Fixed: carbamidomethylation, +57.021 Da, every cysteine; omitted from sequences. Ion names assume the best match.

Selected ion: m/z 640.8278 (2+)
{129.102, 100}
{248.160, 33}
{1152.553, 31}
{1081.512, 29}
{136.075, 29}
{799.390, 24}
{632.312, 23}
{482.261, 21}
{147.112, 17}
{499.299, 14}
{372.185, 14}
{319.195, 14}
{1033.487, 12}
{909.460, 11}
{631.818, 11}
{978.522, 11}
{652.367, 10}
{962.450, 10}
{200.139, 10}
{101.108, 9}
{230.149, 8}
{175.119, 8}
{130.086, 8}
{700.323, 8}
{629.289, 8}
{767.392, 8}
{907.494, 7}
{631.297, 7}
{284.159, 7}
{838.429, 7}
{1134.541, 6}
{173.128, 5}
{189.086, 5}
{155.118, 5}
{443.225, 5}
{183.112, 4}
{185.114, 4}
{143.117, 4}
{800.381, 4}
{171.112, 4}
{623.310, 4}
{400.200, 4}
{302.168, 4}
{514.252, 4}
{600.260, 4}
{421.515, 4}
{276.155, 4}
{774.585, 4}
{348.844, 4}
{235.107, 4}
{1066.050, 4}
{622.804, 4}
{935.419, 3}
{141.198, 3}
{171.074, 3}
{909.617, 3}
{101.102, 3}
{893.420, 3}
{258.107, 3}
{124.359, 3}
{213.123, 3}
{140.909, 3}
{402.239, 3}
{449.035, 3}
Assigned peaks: 147.112 = y1 +K, 248.160 = y2 +T, 319.195 = y3 +A, 482.261 = y4 +Y, 652.367 = y6 +AV, 767.392 = y7 +D, 838.429 = y8 +A, 909.460 = y9 +A, 1081.512 = y11 +GD, 1152.553 = y12 +A, 200.139 = b2 +KA, 372.185 = b4 +GD, 443.225 = b5 +A, 514.252 = b6 +A, 629.289 = b7 +D, 700.323 = b8 +A, 799.390 = b9 +V, 400.200 = b9^2, 962.450 = b10 +Y, 1033.487 = b11 +A, 1134.541 = b12 +T, 129.102 = y1-18, 130.086 = y1-17, 230.149 = y2-18, 302.168 = y3-17, 183.112 = b2-17, 101.108 = a1, 631.818 = parent-18^2, 632.312 = parent-17^2, 143.117 = int. AV-28, 171.112 = int. AV, 235.107 = int. YA, 258.107 = int. DAA, 136.075 = immonium Y
Ranking:
1. KAGDAADAVYATK (confidence 0.99)
Elemental formula: C55H89N15O20
Calculated monoisotopic mass: 1279.6408 Da
Intensity explained: 78%
Protein's organism: Marchantia polymorpha
Observed mass: 1279.641 Da

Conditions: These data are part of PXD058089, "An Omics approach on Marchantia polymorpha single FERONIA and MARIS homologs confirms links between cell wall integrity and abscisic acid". Sample origin: Marchantia polymorpha. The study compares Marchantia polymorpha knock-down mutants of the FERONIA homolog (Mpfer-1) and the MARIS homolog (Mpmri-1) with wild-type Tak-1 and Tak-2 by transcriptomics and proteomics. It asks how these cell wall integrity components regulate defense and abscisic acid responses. Conditions of this sample: run type: fraction series; material: thallus with rhizoids; pooled conditions: Tak-1, Tak-2, Mpfer-1, Mpmri-1; extract: strong cation exchange fractionation; fraction: SCX fraction 5. The protein sample was treated with trypsin for digestion. Spectra were recorded on Q Exactive Plus using HCD fragmentation.